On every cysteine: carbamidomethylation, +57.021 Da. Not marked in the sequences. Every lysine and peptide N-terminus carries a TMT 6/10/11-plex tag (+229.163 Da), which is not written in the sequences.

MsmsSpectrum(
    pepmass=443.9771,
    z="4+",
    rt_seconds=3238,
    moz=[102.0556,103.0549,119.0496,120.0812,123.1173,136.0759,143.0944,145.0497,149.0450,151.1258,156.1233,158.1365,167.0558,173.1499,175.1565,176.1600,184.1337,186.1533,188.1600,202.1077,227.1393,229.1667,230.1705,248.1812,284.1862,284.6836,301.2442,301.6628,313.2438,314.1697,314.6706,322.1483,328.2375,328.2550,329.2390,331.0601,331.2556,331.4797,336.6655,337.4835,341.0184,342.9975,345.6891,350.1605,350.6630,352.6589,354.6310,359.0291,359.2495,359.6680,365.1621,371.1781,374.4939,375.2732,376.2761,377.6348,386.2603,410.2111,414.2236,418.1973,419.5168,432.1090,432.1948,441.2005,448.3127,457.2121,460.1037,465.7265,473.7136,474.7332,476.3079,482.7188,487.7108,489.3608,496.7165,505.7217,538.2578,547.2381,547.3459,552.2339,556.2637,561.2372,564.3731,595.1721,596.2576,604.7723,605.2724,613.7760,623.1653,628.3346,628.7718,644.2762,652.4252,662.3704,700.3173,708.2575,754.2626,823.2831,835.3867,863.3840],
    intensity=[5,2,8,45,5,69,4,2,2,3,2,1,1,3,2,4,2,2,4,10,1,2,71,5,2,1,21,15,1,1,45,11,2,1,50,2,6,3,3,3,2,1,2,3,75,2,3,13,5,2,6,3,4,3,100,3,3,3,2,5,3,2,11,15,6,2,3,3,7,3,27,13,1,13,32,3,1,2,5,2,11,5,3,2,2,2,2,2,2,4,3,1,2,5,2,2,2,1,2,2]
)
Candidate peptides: no peptide assigned

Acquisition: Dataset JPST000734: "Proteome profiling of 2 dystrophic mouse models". In terms of species, the sample is from Mus musculus. Conditions of this sample: strain: C57BL/6 background; material: tibialis anterior muscle; health: mixed: healthy and Duchenne muscular dystrophy models; multiplexed genotypes: wild type, mdx, mdx52 (3 mice each); fraction: IEF fraction 29. Peptides were produced with trypsin as the protease. The instrument in this experiment was Q Exactive; ions were fragmented by HCD.